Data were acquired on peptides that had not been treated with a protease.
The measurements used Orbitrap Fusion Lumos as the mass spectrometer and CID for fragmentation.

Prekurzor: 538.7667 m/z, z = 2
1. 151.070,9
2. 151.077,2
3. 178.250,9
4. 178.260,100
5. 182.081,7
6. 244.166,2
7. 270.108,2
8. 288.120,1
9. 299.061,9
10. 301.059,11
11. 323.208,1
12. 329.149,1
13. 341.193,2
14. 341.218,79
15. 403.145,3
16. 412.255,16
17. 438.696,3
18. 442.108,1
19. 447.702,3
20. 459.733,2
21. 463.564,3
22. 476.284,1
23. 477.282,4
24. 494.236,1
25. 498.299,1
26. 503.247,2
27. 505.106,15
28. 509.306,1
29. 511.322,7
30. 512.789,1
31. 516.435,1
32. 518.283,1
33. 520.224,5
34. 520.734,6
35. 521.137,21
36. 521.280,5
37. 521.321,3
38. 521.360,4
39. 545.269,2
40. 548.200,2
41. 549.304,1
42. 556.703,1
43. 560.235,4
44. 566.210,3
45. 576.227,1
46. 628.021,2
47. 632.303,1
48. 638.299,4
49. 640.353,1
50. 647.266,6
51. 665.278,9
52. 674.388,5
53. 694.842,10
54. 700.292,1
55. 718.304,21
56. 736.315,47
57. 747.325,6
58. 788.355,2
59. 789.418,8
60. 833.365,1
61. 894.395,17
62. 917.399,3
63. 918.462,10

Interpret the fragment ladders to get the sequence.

A precursor at m/z 538.7667 with charge 2+ means a neutral mass of 1075.519 Da.

The y-ion series, read from the C-terminus, with a start of 19.018 (water plus a proton):
y2 244.166: +225.148 = perhaps K + P (order unknown)
y3 341.218: +97.052 = P
y4 412.255: +71.037 = A
y5 511.322: +99.067 = V
y6 674.388: +163.066 = Y
y7 789.418: +115.030 = D
y8 918.462: +129.044 = E
Difference between MH+ and the last y ion: 158.06 = perhaps A + S, or G + T (order unknown)

b ladder as read from the N-terminus, with a proton (1.007) as the base:
b? 288.120: +287.113 = perhaps T + W (order unknown)
b? 403.145: +115.025 = D
b? 566.210: +163.065 = Y
b? 665.278: +99.068 = V
b? 736.315: +71.037 = A
b? 833.365: +97.050 = P
What remains between the final b ion and the whole peptide (MH+, less water)? 225.15 = perhaps K + P (order unknown)

So far the sequence reads [158.06]EDYVAP[225.148], with masses in place of the unread parts.

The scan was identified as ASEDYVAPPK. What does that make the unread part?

AS weighs 158.069, for the gap of 158.06.
PK weighs 225.148, for the gap of 225.148.
Peptide mass: 1075.519 Da (calculated).

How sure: very strong, 99%
Marked peaks: y2 = 244.17 | y3 = 341.22 | y4 = 412.26 | y5 = 511.32 | y6 = 674.39 | y7 = 789.42 | y8 = 918.46 | y8++ = 459.73 | y9++ = 503.25 | b3 = 288.12 | b4 = 403.15 | b5 = 566.21 | b6 = 665.28 | b7 = 736.32 | b8 = 833.37 | y3-H2O = 323.21 | b3-H2O = 270.11 | b5-H2O = 548.20 | b6-H2O = 647.27 | b7-H2O = 718.30